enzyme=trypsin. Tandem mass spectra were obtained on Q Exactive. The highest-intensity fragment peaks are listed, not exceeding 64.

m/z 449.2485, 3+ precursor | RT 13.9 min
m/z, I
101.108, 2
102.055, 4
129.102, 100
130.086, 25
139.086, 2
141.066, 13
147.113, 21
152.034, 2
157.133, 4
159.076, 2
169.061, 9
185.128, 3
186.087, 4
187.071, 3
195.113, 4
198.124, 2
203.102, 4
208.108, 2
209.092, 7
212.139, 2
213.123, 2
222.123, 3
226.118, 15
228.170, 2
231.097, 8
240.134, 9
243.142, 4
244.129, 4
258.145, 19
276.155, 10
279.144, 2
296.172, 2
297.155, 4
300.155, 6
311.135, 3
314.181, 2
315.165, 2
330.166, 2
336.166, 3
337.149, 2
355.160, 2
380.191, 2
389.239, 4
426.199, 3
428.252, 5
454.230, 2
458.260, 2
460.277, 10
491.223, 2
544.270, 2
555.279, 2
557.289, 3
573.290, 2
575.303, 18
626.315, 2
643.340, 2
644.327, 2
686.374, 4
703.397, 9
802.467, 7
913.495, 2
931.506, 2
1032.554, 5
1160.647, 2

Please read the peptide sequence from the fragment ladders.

From precursor m/z 449.2485 and charge 3+, the neutral mass comes to 1344.724 Da.

y series read C-terminus first; origin at water plus a proton (19.018):
y1 147.113: +128.095 = K
y2 276.155: +129.042 = E
y3 389.239: +113.084 = L/I
y4 460.277: +71.038 = A
y5 575.303: +115.026 = D
y6 703.397: +128.094 = K
y7 802.467: +99.070 = V
y8 931.506: +129.039 = E
y9 1032.554: +101.048 = T
y10 1160.647: +128.093 = K
Step from the last y ion to MH+: 185.08 = maybe A + N, or G + Q; order not shown

b series, read from the N-terminus, starting from a proton (1.007):
b2 186.087: +185.080 = maybe A + N, or G + Q; order not shown
b3 314.181: +128.094 = K
b5 544.270: +230.089 = maybe E + T, or M + V; order not shown
b6 643.340: +99.070 = V

Together the steps give [185.080]KTEVKDALEK, with each open stretch written as its mass. Any L could be I.

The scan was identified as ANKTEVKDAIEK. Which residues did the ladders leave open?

185.080 = AN (calculated 185.080)
Its calculated mass is 1344.725 Da, and the precursor gives 1344.724.

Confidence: confident, 99%
What each peak is:
- 101.108: K immonium
- 102.055: E immonium
- 129.102: y(1)-H2O+
- 130.086: y(1)-NH3+
- 147.113: y(1)+
- 157.133: int. AI-CO
- 159.076: int. DA-CO
- 169.061: b(2)-NH3+
- 185.128: int. AI
- 186.087: b(2)+
- 187.071: int. DA
- 203.102: int. TE-CO
- 228.170: int. VK
- 231.097: int. TE
- 243.142: int. NK
- 244.129: int. KD
- 258.145: y(2)-H2O+
- 276.155: y(2)+
- 296.172: b(3)-H2O+
- 297.155: b(3)-NH3+
- 300.155: int. DAI
- 314.181: b(3)+
- 315.165: int. KDA
- 330.166: int. TEV
- 389.239: y(3)+
- 428.252: int. KDAI
- 458.260: int. KTEV
- 460.277: y(4)+
- 544.270: b(5)+
- 557.289: y(5)-H2O+
- 575.303: y(5)+
- 626.315: b(6)-NH3+
- 643.340: b(6)+
- 686.374: y(6)-NH3+
- 703.397: y(6)+
- 802.467: y(7)+
- 913.495: y(8)-H2O+
- 931.506: y(8)+
- 1032.554: y(9)+
- 1160.647: y(10)+